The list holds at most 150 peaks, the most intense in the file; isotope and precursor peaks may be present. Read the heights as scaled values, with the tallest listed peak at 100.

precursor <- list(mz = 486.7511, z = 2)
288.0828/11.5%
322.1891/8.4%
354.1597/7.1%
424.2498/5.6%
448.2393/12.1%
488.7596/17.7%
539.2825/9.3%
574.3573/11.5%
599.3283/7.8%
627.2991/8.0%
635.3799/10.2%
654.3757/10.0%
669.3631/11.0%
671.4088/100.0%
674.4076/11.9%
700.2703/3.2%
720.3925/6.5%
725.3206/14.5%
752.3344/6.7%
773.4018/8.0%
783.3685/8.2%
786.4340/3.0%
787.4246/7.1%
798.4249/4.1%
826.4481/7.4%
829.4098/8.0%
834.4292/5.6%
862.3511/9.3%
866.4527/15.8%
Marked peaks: 574.3573 = y5; 654.3757 = y6-17; 671.4088 = y6; 786.4340 = y7
Interpretation: GEDPLNVTK
Chance of being right: 90%
Molecular formula: C41H69N11O16; Intensity explained: 36%; Bonds covered: 3 of 8; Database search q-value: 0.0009; From protein: DNA topoisomerase 1 (topA, A5FIU3); Protein positions: 678-686; Taxon: Flavobacterium johnsoniae; Neutral mass: 971.488 Da; Stretches of unproven order: G1-E2, L5-K9

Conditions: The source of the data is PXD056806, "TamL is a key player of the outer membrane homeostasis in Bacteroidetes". Sample from Flavobacterium johnsoniae. Recorded for this sample: medium: CYE medium. Protease for the digest: trypsin. Instrument: timsTOF Pro.